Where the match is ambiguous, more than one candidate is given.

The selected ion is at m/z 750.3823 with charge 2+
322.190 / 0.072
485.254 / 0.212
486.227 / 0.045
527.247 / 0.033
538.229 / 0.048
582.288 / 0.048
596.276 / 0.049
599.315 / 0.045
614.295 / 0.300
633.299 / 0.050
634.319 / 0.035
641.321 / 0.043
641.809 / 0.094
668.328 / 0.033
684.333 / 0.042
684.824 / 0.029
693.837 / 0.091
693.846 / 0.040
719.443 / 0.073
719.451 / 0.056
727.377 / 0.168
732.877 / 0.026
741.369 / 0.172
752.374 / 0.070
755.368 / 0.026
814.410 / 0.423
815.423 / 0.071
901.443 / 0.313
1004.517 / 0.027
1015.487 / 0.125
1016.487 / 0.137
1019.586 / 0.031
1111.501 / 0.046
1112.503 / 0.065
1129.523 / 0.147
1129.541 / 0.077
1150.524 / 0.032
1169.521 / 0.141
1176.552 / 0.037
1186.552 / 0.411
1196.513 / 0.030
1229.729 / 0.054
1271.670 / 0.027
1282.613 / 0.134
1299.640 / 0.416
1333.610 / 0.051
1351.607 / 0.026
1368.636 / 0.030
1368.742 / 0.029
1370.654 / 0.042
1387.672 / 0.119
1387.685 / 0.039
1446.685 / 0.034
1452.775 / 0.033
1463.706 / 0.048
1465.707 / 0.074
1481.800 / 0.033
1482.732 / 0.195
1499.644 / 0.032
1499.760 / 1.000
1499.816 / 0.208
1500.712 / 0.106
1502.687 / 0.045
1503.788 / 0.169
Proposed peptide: ISLGNNSSIEYFR (high)
Modified residues: none | Elemental formula: C66H102N18O22 | Precursor error: +5.6 ppm | Organism: Chryseobacterium nematophagum | Precursor neutral mass: 1498.750 Da
Peak labels: 322.190 = y2+, 485.254 = y3+, 582.288 = b6-NH3+, 596.276 = y4-H2O+, 599.315 = b6+, 614.295 = y4+, 641.321 = y11-H2O++, 641.809 = y11-NH3++, 684.824 = y12-H2O++, 693.837 = y12++, 727.377 = y5+, 741.369 = p-H2O++, 755.368 = b8-H2O+, 814.410 = y6+, 901.443 = y7+, 1112.503 = y9-NH3+, 1129.523 = y9+, 1169.521 = y10-NH3+, 1186.552 = y10+, 1282.613 = y11-NH3+, 1299.640 = y11+, 1499.760 = p+

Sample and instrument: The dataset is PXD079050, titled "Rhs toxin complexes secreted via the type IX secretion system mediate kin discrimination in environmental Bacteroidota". Biological source: Chryseobacterium nematophagum. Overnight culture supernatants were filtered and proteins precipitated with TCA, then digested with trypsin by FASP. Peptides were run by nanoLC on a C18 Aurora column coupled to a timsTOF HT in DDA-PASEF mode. The sample: material: culture supernatant (secreted proteins); time: overnight culture; extract: TCA precipitation. The sample was digested using trypsin. Instrument of acquisition: timsTOF HT.